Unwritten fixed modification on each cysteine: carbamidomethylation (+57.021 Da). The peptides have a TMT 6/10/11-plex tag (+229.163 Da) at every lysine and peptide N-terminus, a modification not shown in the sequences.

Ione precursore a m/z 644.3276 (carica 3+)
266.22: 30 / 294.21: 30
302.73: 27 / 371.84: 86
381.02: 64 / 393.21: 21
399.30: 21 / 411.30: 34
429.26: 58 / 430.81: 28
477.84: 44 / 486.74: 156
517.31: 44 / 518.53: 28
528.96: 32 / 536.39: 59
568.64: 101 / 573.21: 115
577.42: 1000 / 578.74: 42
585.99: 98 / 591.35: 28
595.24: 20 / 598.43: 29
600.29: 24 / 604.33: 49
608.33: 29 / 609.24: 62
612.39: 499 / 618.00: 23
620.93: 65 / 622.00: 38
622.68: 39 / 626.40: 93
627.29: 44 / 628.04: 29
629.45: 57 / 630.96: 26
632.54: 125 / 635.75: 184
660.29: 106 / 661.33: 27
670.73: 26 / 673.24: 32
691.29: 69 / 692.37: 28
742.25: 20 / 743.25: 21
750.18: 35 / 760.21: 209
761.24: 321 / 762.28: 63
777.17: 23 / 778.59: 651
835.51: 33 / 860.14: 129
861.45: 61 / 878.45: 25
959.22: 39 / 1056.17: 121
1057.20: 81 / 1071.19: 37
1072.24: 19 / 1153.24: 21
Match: SEASSSPPVVTSSSHSR (near certain)
Mods: only the fixed ones
Elemental formula: C76[13C]4H132N23[15N]O31
Precursor mass error: +0.8 ppm
Explained intensity: 59%
Bond coverage: 12 of 16
Measured neutral mass: 1929.961 Da
Order taken from the database: S1-A3, S16-R17
Marked peaks:
266.22: 30 [n/a] / 294.21: 30 [n/a]
302.73: 27 [n/a] / 371.84: 86 [n/a]
381.02: 64 [n/a] / 393.21: 21 [n/a]
399.30: 21 [y3] / 411.30: 34 [n/a]
429.26: 58 [n/a] / 430.81: 28 [y8++]
477.84: 44 [n/a] / 486.74: 156 [b8++]
517.31: 44 [b3] / 518.53: 28 [n/a]
528.96: 32 [y10++] / 536.39: 59 [b9++]
568.64: 101 [y11-H2O++ or y11-NH3++] / 573.21: 115 [y5]
577.42: 1000 [y11++] / 578.74: 42 [n/a]
585.99: 98 [b10++] / 591.35: 28 [n/a]
595.24: 20 [n/a] / 598.43: 29 [n/a]
600.29: 24 [n/a] / 604.33: 49 [b4]
608.33: 29 [n/a] / 609.24: 62 [n/a]
612.39: 499 [n/a] / 618.00: 23 [n/a]
620.93: 65 [y12++] / 622.00: 38 [n/a]
622.68: 39 [n/a] / 626.40: 93 [n/a]
627.29: 44 [n/a] / 628.04: 29 [n/a]
629.45: 57 [n/a] / 630.96: 26 [n/a]
632.54: 125 [n/a] / 635.75: 184 [n/a]
660.29: 106 [y6] / 661.33: 27 [y6 13C]
670.73: 26 [n/a] / 673.24: 32 [b5-H2O]
691.29: 69 [b5] / 692.37: 28 [b5 13C]
742.25: 20 [n/a] / 743.25: 21 [n/a]
750.18: 35 [n/a] / 760.21: 209 [b6-H2O]
761.24: 321 [y7] / 762.28: 63 [y7 13C]
777.17: 23 [n/a] / 778.59: 651 [b6]
835.51: 33 [b15++] / 860.14: 129 [y8]
861.45: 61 [n/a] / 878.45: 25 [n/a]
959.22: 39 [n/a] / 1056.17: 121 [n/a]
1057.20: 81 [n/a] / 1071.19: 37 [n/a]
1072.24: 19 [n/a] / 1153.24: 21 [n/a]

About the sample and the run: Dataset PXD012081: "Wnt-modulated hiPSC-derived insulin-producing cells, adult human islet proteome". Source species: Homo sapiens. The sample: run type: fraction series; material: hiPSC-derived pancreatic endocrine cells and adult pancreatic islets (mixed in TMT pool); extract: basic pH reversed-phase peptide fraction. Proteolytic enzyme: trypsin. MS2 spectra: CID, acquired on Orbitrap Fusion. MS2 resolution: low (0.5 m/z tolerance).